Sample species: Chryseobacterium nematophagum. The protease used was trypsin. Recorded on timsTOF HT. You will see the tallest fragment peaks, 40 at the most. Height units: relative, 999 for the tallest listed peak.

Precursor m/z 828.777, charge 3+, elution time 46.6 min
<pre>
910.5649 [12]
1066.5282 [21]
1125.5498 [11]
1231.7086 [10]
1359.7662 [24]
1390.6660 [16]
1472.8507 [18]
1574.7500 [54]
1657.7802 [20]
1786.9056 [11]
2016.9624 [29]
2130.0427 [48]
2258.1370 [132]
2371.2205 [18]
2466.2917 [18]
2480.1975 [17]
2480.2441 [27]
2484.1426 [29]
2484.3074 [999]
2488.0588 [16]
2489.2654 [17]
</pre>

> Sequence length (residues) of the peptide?
The peptide is 21 residues long.

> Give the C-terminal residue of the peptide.
R, that is, arginine.

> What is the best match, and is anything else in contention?
IIKIDDVIPSHQITLETDYDR (confident)

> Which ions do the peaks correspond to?
ion	m/z
b8	910.5649
y9	1125.5498
b11	1231.7086
b12	1359.7662
y11	1390.6660
b13	1472.8507
y13	1574.7500
y15	1786.9056
y17	2016.9624
y18	2130.0427
y19	2258.1370
y20	2371.2205
p	2484.3074

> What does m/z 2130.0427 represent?
m/z 2130.0427 is due to y18, that is, the last 18 residues (IDDVIPSHQITLETDYDR), charge 1+.